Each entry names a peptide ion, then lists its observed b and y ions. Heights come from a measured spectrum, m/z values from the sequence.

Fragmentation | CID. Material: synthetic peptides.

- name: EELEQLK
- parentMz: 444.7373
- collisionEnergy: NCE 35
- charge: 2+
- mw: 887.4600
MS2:
147.113   19.8 y1 | 259.092   4.2 b2 | 259.153   4.2 y4^2 | 260.197   38.7 y2 | 315.695   36.9 y5^2 | 372.177   2.0 b3 |
380.216   0.2 y6^2 | 388.255   100.0 y3 | 501.219   1.0 b4 | 517.298   84.2 y4 | 629.278   0.5 b5 | 630.382   38.4 y5 |
742.362   1.2 b6 | 759.425   0.4 y6

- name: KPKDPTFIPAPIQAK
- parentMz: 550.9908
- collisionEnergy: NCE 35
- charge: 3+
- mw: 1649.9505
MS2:
218.150   0.1 y2 | 226.155   1.0 b2 | 230.150   0.1 y4^2 | 278.676   1.4 y5^2 | 283.668   0.1 b5^2 | 314.195   0.1 y6^2 |
334.192   0.2 b6^2 | 346.208   0.4 y3 | 354.250   0.2 b3 | 362.721   48.1 y7^2 | 407.727   4.1 b7^2 | 419.263   3.9 y8^2 |
459.293   0.7 y4 | 464.269   100.0 b8^2 | 469.277   0.7 b4 | 492.797   0.4 y9^2 | 512.795   2.0 b9^2 | 543.321   0.1 y10^2 |
556.345   8.5 y5 | 566.330   0.2 b5 | 591.848   0.4 y11^2 | 627.382   2.3 y6 | 649.361   0.8 y12^2 | 653.382   0.2 b12^2 |
667.377   1.3 b6 | 713.409   0.8 y13^2 | 717.411   0.5 b13^2 | 724.435   64.6 y7 | 752.930   0.9 b14^2 | 761.935   1.8 y14^2 |
814.446   3.9 b7 | 837.519   0.8 y8 | 927.530   17.6 b8 | 984.588   0.2 y9 | 1095.620   0.1 b10 | 1182.688   0.1 y11 |
1297.715   0.1 y12

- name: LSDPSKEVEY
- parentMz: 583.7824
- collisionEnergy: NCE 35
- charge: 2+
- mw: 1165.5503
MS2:
182.081   32.3 y1 | 201.123   8.5 b2 | 311.124   12.3 y2 | 314.669   0.7 b6^2 | 316.150   18.0 b3 | 334.169   0.3 y5^2 |
377.685   0.4 y6^2 | 379.190   0.9 b7^2 | 410.192   4.3 y3 | 413.203   2.7 b4 | 426.211   11.3 y7^2 | 428.724   4.6 b8^2 |
483.724   24.1 y8^2 | 493.245   88.3 b9^2 | 500.235   3.0 b5 | 527.240   1.9 y9^2 | 539.235   4.7 y4 | 628.330   4.5 b6 |
667.330   2.6 y5 | 754.362   4.4 y6 | 757.373   8.9 b7 | 851.415   61.4 y7 | 856.441   74.3 b8 | 966.441   28.7 y8 |
985.484   100.0 b9 | 1053.474   4.0 y9

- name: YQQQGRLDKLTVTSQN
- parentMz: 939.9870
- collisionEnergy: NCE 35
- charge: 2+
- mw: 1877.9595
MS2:
292.129   4.6 b2 | 348.151   4.6 y3 | 420.188   3.3 b3 | 449.199   17.0 y4 | 495.244   1.1 b8^2 | 503.264   0.5 y9^2 |
548.246   11.9 b4 | 548.267   11.9 y5 | 559.291   2.7 b9^2 | 605.268   2.2 b5 | 615.833   5.5 b10^2 | 637.857   1.9 y11^2 |
649.315   12.8 y6 | 666.357   12.2 b11^2 | 666.367   12.2 y12^2 | 715.891   28.0 b12^2 | 730.397   5.6 y13^2 | 761.369   17.4 b6 |
762.399   14.2 y7 | 766.415   24.5 b13^2 | 794.426   12.6 y14^2 | 809.931   12.9 b14^2 | 858.455   8.0 y15^2 | 873.960   67.8 b15^2 |
874.453   48.6 b7 | 890.494   40.5 y8 | 989.480   100.0 b8 | 1005.521   7.8 y9 | 1117.575   45.1 b9 | 1118.605   20.9 y10 |
1230.659   72.7 b10 | 1274.706   1.8 y11 | 1331.707   33.2 b11 | 1331.728   33.2 y12 | 1430.775   67.9 b12 | 1459.786   4.1 y13 |
1531.823   10.1 b13 | 1587.845   1.5 y14 | 1618.855   3.8 b14